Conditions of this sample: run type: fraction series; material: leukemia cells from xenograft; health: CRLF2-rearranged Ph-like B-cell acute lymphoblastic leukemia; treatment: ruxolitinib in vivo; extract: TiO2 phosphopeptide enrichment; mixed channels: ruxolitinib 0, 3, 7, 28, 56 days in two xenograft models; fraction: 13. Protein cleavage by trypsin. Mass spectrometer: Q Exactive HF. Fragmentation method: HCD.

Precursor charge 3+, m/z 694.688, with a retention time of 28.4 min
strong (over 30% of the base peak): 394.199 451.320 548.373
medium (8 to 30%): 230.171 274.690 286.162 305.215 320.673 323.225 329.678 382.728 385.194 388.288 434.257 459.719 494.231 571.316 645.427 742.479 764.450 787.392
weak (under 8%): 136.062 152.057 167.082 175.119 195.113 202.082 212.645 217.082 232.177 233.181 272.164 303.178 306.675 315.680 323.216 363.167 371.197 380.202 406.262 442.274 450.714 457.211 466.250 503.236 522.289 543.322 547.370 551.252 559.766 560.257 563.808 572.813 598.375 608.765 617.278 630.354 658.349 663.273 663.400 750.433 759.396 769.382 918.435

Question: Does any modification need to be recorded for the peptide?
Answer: Yes, this peptide carries a TMTpro tag on the N-terminus and a TMTpro tag on K13.

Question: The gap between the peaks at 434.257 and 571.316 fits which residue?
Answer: Spacing 137.059 -> histidine (H), residue mass 137.059.

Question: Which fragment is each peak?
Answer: y(1)+ +K[TMTpro] (451.320); y(2)+ +P (548.373); y(2)++ (274.690); y(3)+ +D (663.400); y(4)+ +S (750.433); b(1)+ +[TMTpro]-E (434.257); b(2)+ +H (571.316); b(2)++ (286.162); b(3)+ +S (658.349); b(3)++ (329.678); b(4)+ +E (787.392); b(4)++ (394.199); b(5)+ +M (918.435); b(5)++ (459.719); b(6)++ +S (503.236); b(7)++ +N (560.257); b(8)++ +N (617.278); b(3)-H2O++ (320.673); b(4)-H2O+ (769.382); b(4)-H2O++ (385.194); b(5)-H2O++ (450.714); b(6)-H2O++ (494.231); b(7)-H2O++ (551.252); b(8)-NH3++ (608.765); a(1)+ (406.262); a(2)+ (543.322); a(3)+ (630.354); a(4)+ (759.396); int(SN) (202.082); int(SE) (217.082); intact tag (305.215)

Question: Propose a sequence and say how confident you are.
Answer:
1. [TMTpro]-EHSEMSNNVSDPK[TMTpro], 99%

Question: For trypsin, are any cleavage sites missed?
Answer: The peptide contains none.

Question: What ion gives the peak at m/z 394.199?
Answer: Identity of m/z 394.199: b(4)++ - the first 4 residues (EHSE), charge 2+.

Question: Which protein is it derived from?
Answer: DNA-binding protein SATB1 (Satb1, Q60611), residues 12 to 24.